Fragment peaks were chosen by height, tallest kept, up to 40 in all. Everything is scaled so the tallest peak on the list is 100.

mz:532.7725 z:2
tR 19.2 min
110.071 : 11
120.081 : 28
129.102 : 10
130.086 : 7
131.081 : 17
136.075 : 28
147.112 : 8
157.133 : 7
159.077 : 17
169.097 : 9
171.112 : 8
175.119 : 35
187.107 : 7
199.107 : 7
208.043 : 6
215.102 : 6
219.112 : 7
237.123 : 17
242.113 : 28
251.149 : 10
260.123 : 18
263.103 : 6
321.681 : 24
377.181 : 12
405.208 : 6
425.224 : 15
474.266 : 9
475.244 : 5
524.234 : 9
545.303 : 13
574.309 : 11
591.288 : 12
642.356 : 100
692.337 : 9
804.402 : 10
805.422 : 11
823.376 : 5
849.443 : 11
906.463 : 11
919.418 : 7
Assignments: 175.119 = y1 +R, 474.266 = y4 +GIE, 545.303 = y5 +A, 642.356 = y6 +P, 321.681 = y6²⁺, 805.422 = y7 +Y, 906.463 = y8 +T, 159.077 = b2 +SA, 260.123 = b3 +T, 242.113 = b3-H2O, 131.081 = a2, 169.097 = internal-PA, 171.112 = internal-GI, 136.075 = imm. Y
Shortlist: {"SATYPAGIER": "almost certain, 99%"}
Formula: C46H73N13O16; Calculated mass: 1063.5298 Da; Mass error: +0.6 ppm; Share of listed intensity explained: 57%; Precursor neutral mass: 1063.530 Da; Peptide ends: one end was not made by the enzyme

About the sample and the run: Digestion was done with trypsin. Instrument used: Q Exactive. Fragmentation used: HCD.